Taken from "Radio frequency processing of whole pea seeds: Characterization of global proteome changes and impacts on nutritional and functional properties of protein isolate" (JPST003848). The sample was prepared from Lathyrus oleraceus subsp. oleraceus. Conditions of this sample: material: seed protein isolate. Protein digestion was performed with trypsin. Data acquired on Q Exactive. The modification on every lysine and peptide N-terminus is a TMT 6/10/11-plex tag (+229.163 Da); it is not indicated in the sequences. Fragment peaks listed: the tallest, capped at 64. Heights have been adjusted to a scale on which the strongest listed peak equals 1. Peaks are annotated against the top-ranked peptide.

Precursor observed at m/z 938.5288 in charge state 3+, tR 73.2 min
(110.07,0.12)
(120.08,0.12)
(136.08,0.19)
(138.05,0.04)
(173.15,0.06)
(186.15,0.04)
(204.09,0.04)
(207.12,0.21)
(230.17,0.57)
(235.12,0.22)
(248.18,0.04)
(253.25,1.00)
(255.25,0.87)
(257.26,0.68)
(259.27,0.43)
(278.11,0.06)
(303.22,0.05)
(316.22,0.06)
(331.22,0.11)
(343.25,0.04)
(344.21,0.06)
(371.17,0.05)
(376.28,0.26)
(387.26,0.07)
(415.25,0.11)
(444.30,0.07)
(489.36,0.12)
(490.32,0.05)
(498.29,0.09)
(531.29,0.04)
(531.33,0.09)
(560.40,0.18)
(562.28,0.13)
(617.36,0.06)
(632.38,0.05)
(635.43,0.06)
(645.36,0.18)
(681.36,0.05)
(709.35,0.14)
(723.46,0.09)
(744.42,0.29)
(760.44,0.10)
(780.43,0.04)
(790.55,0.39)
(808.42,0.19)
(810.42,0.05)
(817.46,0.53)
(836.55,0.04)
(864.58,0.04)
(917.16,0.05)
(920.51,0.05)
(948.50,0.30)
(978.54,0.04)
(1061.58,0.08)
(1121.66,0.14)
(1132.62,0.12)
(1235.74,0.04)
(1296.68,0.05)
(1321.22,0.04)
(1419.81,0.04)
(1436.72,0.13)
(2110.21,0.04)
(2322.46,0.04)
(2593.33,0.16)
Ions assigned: y1 (376.28), y3 (790.55), y6 (1121.66), y9 (1419.81), b1 (331.22), b2 (444.30), b3 (531.33), b4 (632.38), b5 (760.44), b6 (817.46), b7 (948.50), b8 (1061.58), b9 (1132.62), a1 (303.22), a7 (920.51), Imm-Y (136.08), cleaved tag (230.17)
Peptide call: TISTQGMLAVYNALSEDGKK
Match confidence: 0.99
Modified residues: only the fixed ones; Formula: C115[13C]12H212N27[15N]3O38S; Calculated mass: 2812.5613 Da; Intensity explained: 32%; Bonds covered: 13 of 19; Measured neutral mass: 2812.565 Da; Order not fixed by the main ion series: V10-Y11, N12-L14, S15-D17, G18-K19